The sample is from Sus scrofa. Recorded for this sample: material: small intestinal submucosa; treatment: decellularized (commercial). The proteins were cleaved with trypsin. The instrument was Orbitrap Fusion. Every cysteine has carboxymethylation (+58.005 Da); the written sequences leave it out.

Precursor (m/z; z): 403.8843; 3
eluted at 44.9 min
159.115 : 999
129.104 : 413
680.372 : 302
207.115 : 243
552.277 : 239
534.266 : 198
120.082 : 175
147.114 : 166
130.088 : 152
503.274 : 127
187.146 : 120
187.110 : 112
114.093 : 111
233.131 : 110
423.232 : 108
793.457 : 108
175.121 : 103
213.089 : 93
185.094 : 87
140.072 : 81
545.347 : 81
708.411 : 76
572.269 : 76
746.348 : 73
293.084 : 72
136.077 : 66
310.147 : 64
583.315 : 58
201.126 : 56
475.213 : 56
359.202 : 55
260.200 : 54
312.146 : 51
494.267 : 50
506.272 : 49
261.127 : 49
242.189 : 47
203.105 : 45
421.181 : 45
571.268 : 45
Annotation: 147.11 y1, 260.20 y2, 423.23 y3, 552.28 y4, 680.37 y5, 793.46 y6, 187.11 b2, 129.10 y1-H2O, 130.09 y1-NH3, 242.19 y2-H2O, 534.27 y4-H2O, 503.27 y8-H2O++, 159.12 a2, 293.08 int(EM[Dioxidation]), 421.18 int(KEM[Dioxidation])
Best match: SVETLKEM[Dioxidation]IK
Conf.: highly likely, 90%
Other candidates: -
Modifications: dioxidation on M8 | Bond coverage: 7 of 9 | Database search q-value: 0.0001 | Order not shown by the fragments: S1-V2, E3-T4